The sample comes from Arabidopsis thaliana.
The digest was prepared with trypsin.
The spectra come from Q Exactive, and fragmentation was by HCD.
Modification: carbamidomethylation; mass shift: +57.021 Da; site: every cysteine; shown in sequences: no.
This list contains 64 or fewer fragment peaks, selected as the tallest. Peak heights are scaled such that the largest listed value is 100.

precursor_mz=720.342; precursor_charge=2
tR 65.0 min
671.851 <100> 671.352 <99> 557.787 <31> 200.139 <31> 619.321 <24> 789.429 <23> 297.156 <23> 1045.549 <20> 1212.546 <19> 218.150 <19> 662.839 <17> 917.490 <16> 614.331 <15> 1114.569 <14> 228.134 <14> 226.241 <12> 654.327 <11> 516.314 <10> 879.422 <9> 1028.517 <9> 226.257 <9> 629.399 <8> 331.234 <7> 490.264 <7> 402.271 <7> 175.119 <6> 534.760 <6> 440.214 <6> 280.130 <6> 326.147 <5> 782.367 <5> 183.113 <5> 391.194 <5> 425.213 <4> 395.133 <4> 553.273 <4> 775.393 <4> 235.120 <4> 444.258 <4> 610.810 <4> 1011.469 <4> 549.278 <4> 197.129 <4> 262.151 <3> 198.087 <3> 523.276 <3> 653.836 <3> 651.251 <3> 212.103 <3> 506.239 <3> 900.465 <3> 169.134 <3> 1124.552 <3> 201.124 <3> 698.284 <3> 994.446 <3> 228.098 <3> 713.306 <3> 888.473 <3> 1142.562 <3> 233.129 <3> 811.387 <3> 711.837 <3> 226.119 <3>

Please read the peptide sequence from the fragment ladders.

The 2+ precursor ion, m/z 720.342, has neutral mass 1438.669 Da.

Beginning at water plus a proton (19.018), read the y ions from the C-terminus:
y2 218.150: +199.132 = a gap (could be A + K, in either order)
y3 331.234: +113.084 = L/I
y4 402.271: +71.037 = A
y5 516.314: +114.043 = N
y6 629.399: +113.085 = L/I
y7 789.429: +160.030 = C(+57.02)
y8 917.490: +128.061 = Q
y9 1045.549: +128.059 = Q
y10 1212.546: +166.997 = S(+79.97)
Remaining mass between the last y ion and MH+: 227.13 = a gap (could be A + R, or L/I + N, or Q + V, in either order)

Take a proton (1.007) as the start and read the b series from the N-terminus:
b2 228.134: +227.127 = a gap (could be A + R, or L/I + N, or Q + V, in either order)
b3 395.133: +166.999 = S(+79.97)
b5 651.251: +256.118 = a mass that would fit Q + Q

What the steps support is {227.127}S[Phospho]QQCLNAL{199.132}; they leave the rest open. Leu and Ile weigh the same, so both are written L.

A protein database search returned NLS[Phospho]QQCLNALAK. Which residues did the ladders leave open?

NL weighs 227.127, for the gap of 227.127.
AK weighs 199.132, for the gap of 199.132.
Whole peptide: calculated 1438.664 Da, measured 1438.669.

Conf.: firm, 99%
Fragment ions: y2 (218.15) | y3 (331.23) | y4 (402.27) | y5 (516.31) | y6 (629.40) | y7 (789.43) | y8 (917.49) | y9 (1045.55) | y9++ (523.28) | y10 (1212.55) | b2 (228.13) | b3 (395.13) | b5 (651.25) | y2-NH3 (201.12) | y8-NH3 (900.47) | y9-NH3 (1028.52) | y10-H3PO4 (1114.57) | y10-H3PO4++ (557.79) | y11-H3PO4++ (614.33) | b3-H3PO4 (297.16) | b4-H3PO4 (425.21) | b5-H3PO4 (553.27) | b6-H3PO4 (713.31) | b9-H3PO4 (1011.47) | b10-H3PO4 (1124.55) | a2 (200.14) | parent-H3PO4++ (671.35) | parent-H3PO4++ 13C (671.85)